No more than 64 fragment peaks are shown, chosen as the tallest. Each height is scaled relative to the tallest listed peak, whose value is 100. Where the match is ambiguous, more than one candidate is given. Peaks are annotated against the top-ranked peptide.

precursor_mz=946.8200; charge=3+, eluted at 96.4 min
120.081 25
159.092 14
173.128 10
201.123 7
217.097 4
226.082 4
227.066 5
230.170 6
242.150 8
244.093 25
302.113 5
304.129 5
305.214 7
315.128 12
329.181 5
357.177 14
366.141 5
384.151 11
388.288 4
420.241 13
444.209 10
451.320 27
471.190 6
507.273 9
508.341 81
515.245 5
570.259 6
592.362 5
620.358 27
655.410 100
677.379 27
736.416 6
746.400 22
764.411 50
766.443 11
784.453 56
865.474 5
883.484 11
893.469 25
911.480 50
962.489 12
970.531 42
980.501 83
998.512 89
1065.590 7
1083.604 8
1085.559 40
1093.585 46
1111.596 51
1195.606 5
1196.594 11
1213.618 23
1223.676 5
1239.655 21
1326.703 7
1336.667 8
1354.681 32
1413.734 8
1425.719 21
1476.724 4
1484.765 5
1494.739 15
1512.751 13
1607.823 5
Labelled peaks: y1 +K[TMTpro] = 451.320, y2 +G = 508.341, y3 +F = 655.410, y4 +E = 784.453, y5 +W = 970.531, y6 +D = 1085.559, y7 +Q = 1213.618, y8 +L = 1326.703, y9 +S = 1413.734, y10 +A = 1484.765, b1 +[TMTpro]-D = 420.241, b2 +S = 507.273, b3 +L = 620.358, b4 +G = 677.379, b5 +S = 764.411, b6 +F = 911.480, b7 +S = 998.512, b8 +I = 1111.596, b9 +Q = 1239.655, b10 +D = 1354.681, b11 +A = 1425.719, b12 +S = 1512.751, y4-H2O = 766.443, y7-H2O = 1195.606, y7-NH3 = 1196.594, b5-H2O = 746.400, b6-H2O = 893.469, b7-H2O = 980.501, b8-H2O = 1093.585, b10-H2O = 1336.667, b12-H2O = 1494.739, b13-H2O = 1607.823, a3 = 592.362, a5 = 736.416, a6 = 883.484, a8 = 1083.604, int. SL-CO = 173.128, int. SL = 201.123, int. IQ = 242.150, int. QD = 244.093, int. DW = 302.113, int. QDA = 315.128, int. SIQ = 329.181, int. IQD = 357.177, int. SIQD = 444.209, F immonium = 120.081, W immonium = 159.092, intact tag = 305.214
Proposed sequence: [TMTpro]-DSLGSFSIQDASLQDWEFGK[TMTpro]
Reliability: near certain
Other contenders: none
Chemical formula: C115[13C]14H194N26[15N]4O41 | Calculated monoisotopic mass: 2837.4369 Da | Error: +0.5 ppm | Bond coverage: 19 of 19 | Protein match: Tankyrase 1 binding protein 1 (Tnks1bp1, D3ZF26) | Organism: Rattus norvegicus | Observed mass: 2837.438 Da

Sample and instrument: Derived from Rattus norvegicus. Sample details: material: hippocampus; time: aged (70 weeks old at start); tmt mix: ethanol gavage and water gavage rats; fraction: 1. Proteolysis: trypsin. Mass spectrometer: Q Exactive HF.